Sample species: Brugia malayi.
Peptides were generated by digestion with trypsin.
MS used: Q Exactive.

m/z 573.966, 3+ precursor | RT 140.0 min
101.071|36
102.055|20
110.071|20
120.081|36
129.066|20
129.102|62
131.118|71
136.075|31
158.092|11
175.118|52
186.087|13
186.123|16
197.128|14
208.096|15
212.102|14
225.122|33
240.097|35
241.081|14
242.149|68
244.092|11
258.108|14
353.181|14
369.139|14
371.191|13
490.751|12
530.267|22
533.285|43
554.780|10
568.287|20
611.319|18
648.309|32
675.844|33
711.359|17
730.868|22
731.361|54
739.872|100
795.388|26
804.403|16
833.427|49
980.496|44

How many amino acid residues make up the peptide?
14 residues in total.

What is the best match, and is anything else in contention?
  LQQELQFGKDQMVR 99%

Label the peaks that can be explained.
101.07 -> Imm-Q; 102.06 -> Imm-E; 120.08 -> Imm-F; 158.09 -> y1-NH3+; 175.12 -> y1+; 186.12 -> int(GK); 225.12 -> b2-NH3+; 240.10 -> int(QE-H2O); 242.15 -> b2+; 244.09 -> int(DQ); 258.11 -> int(QE); 353.18 -> b3-NH3+; 371.19 -> int(QEL); 490.75 -> y8++; 533.29 -> y4+; 554.78 -> y9++; 568.29 -> precursor-NH3+++; 611.32 -> y10++; 648.31 -> y5+; 675.84 -> y11++; 730.87 -> y12-H2O++; 731.36 -> y12-NH3++; 739.87 -> y12++; 795.39 -> y13-NH3++; 833.43 -> y7+; 980.50 -> y8+